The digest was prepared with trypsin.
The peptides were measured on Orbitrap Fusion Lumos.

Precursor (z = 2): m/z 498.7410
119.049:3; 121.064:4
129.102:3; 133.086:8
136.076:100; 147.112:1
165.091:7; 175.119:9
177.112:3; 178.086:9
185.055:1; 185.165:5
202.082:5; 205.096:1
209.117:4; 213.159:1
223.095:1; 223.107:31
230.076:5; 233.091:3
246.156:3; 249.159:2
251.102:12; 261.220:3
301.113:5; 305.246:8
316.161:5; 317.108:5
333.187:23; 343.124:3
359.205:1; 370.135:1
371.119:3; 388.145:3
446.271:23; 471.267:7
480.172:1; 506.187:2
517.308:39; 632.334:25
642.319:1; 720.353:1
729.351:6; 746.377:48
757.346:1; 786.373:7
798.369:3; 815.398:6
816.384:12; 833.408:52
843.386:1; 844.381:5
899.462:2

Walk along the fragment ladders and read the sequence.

The 2+ precursor ion, m/z 498.7410, has neutral mass 995.467 Da.

y ions in order from the C-terminus, measured from water plus a proton (19.018):
y1 175.119: +156.101 = R
y2 246.156: +71.037 = A
y3 333.187: +87.031 = S
y4 446.271: +113.084 = L/I
y5 517.308: +71.037 = A
y6 632.334: +115.026 = D
y7 746.377: +114.043 = N
y8 833.408: +87.031 = S
Mass difference, last y ion to MH+: 163.07 = Y

b ions in order from the N-terminus, measured from a proton (1.007):
b2 251.102: +250.095 = a gap that could be S + Y
b4 480.172: +229.070 = a gap that could be D + N

The spectrum is assigned to YSNDAISAR, calculated mass 995.467 Da. The ladders do not distinguish L from I.

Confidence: 0.99
Matched peaks:
175.12 → y1
246.16 → y2
333.19 → y3
446.27 → y4
517.31 → y5
632.33 → y6
746.38 → y7
833.41 → y8
251.10 → b2
480.17 → b4
316.16 → y3-NH3
729.35 → y7-NH3
815.40 → y8-H2O
816.38 → y8-NH3
233.09 → b2-H2O
223.11 → a2
202.08 → internal-SN
230.08 → internal-ND
301.11 → internal-NDA
317.11 → internal-SND
388.15 → internal-SNDA
136.08 → imm Y